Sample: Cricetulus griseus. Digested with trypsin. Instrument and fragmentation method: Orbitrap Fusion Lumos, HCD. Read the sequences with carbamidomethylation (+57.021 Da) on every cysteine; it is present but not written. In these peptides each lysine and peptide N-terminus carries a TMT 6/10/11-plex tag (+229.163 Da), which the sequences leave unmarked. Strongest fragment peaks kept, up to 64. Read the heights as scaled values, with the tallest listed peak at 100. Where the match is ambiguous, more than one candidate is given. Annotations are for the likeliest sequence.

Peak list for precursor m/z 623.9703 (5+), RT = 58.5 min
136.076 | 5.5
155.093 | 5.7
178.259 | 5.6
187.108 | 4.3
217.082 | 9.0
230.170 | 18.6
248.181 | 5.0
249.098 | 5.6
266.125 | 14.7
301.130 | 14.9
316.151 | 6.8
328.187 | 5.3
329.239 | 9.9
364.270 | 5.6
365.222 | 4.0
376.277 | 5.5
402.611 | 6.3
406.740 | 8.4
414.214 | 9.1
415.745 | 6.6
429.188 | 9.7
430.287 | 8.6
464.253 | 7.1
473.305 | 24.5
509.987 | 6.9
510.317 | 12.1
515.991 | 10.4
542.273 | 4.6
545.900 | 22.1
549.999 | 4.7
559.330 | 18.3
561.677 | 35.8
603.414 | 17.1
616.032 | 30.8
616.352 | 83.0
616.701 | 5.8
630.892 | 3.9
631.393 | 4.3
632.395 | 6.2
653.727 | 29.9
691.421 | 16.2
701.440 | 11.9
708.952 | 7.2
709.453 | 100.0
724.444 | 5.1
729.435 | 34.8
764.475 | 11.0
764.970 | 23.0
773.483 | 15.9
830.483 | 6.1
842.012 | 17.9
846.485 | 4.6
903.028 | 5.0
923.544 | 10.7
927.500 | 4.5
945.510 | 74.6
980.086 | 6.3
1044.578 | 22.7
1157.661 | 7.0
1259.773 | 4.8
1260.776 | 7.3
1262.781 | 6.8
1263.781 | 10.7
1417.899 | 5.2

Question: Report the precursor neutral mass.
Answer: It is 3114.815 Da, since (m/z − 1.00728) × 5 gives that value.

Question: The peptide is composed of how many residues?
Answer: 19 residues long.

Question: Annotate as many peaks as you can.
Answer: y1 (376.277); y3++ (545.900); y3+++ (364.270); y4++ (603.414); y4+++ (402.611); y6 (1417.899); y6++ (709.453); y6+++ (473.305); y7++ (773.483); y7+++ (515.991); y8++ (842.012); y8+++ (561.677); y9++ (923.544); y9+++ (616.032); y10++ (980.086); y10+++ (653.727); y11+++ (691.421); y12+++ (724.444); b1 (329.239); b2 (430.287); b3 (559.330); b4 (616.352); b5 (729.435); b6 (830.483); b7 (945.510); b8 (1044.578); b9 (1157.661); y7-H2O++ (764.475); y7-NH3++ (764.970); b7-H2O (927.500); a5 (701.440); int. TD (217.082); int. HQ (266.125); int. YH (301.130); int. TDV (316.151); int. DVI (328.187); int. LYH (414.214); int. YHQ (429.188); int. LYHQ (542.273); imm. Y (136.076); tag ion (230.170)

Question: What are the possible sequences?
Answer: VTEGLTDVILYHQPDDKKK
Certainty: 99%

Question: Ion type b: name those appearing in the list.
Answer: b1, b2, b3, b4, b5, b6, b7, b8 and b9.

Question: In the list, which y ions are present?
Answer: y1, y3, y4, y6, y7, y8, y9, y10, y11 and y12.

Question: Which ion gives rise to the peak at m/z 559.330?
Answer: At m/z 559.330 the ion is b3, which denotes the first 3 residues (VTE), charge 1+.

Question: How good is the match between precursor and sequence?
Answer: The calculated value is m/z 623.9693, and the resulting error is +1.6 ppm.